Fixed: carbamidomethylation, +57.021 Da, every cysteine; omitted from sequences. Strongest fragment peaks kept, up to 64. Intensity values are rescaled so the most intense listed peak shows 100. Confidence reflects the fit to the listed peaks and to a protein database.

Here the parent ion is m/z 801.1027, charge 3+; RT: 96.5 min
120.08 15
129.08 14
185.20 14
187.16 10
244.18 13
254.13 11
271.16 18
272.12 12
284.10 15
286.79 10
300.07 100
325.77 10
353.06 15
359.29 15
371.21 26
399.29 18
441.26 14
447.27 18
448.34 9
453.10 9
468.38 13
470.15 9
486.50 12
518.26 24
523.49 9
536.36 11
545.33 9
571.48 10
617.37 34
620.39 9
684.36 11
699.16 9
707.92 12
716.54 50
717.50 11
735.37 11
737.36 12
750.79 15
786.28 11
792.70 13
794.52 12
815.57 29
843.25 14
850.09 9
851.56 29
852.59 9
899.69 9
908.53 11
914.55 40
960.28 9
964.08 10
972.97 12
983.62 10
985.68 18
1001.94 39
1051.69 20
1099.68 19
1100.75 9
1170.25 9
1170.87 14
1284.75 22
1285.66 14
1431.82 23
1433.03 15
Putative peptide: ADLVSTLNGVFNANAVVVVAHYK
Match confidence: 0.99
Chemical formula: C109H173N29O32
Intensity explained: 52%
Backbone bonds with an ion: 13 of 22
Protein match: Large ribosomal subunit protein uL10 (rplJ, A9W8N6)
Taxon: Methylorubrum extorquens
Identified fragments:
m/z 447.27: y3
m/z 518.26: y4
m/z 617.37: y5
m/z 815.57: y7
m/z 914.55: y8
m/z 985.68: y9
m/z 1099.68: y10
m/z 1284.75: y12
m/z 1431.82: y13
m/z 851.56: y16^2
m/z 1001.94: y19^2
m/z 1051.69: y20^2
m/z 187.16: b2
m/z 300.07: b3
m/z 399.29: b4
m/z 468.38: b5-H2O
m/z 735.37: b15-H2O^2
m/z 716.54: y6 or y13^2
m/z 120.08: immonium F
m/z 1100.75: y10+i
m/z 1285.66: y12+i

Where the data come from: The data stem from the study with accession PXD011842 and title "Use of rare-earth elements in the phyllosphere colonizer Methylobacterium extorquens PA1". Species: Methylorubrum extorquens PA1. Conditions of this sample: strain: PA1; material: bacterial cells. Digestion protease: trypsin. The spectra come from Orbitrap Fusion, and fragmentation was by HCD. Fragment masses are of low resolution, good to about 0.5 m/z.